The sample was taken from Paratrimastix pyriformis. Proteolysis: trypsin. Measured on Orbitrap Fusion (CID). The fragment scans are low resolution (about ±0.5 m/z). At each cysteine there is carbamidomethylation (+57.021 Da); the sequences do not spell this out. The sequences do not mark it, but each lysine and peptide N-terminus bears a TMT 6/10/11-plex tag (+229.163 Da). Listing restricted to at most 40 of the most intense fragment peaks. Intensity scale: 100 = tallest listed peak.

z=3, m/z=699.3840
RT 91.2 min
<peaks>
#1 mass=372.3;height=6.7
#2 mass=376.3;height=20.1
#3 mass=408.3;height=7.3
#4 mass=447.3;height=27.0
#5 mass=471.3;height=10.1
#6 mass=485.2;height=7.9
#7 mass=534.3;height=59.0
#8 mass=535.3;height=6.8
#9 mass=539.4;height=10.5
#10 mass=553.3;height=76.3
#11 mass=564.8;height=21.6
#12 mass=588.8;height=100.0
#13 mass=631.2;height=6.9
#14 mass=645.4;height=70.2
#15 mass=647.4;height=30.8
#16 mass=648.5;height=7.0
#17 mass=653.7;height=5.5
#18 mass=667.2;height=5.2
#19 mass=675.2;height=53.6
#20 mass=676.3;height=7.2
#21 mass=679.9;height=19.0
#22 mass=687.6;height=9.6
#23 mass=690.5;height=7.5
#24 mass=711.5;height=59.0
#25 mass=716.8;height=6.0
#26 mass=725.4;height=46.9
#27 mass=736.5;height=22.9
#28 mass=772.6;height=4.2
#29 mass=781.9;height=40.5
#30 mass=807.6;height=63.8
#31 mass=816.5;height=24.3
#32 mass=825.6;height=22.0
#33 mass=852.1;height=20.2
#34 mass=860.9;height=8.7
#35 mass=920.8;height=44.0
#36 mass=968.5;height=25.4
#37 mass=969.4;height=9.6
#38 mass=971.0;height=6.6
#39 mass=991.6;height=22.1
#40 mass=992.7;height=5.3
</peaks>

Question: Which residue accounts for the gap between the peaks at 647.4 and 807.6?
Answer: Taking the difference yields 160.2, in agreement with cysteine (C) with carbamidomethylation, residue mass 160.0.

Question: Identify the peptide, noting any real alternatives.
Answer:
1. GCVEPPVHALCLSAK	0.99

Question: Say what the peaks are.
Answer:
y1: 376.3
y2: 447.3
b7²⁺: 485.2
y3: 534.3
y3 isotope: 535.3
b8²⁺: 553.3
y8²⁺: 564.8
b9²⁺: 588.8
b10²⁺: 645.4
y4: 647.4
y4 isotope: 648.5
b4: 675.2
b4 isotope: 676.3
y11²⁺: 711.5
b11²⁺: 725.4
b12²⁺: 781.9
y5: 807.6
b13-H2O²⁺ or y13-H2O²⁺: 816.5
y13²⁺ or b13²⁺: 825.6
b14-H2O²⁺: 852.1
b14²⁺: 860.9
b7: 968.5
b7 isotope: 969.4
y7: 991.6
y7 isotope: 992.7

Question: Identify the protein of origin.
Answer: Narbonolide/10-deoxymethynolide synthase PikA1 (PAPYR_8948, A0ABQ8U9J5), residues 12093 to 12107.

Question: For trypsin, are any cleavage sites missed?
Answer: No site was missed.

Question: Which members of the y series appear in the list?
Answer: y1, y2, y3, y4, y5, y7, y8 and y11.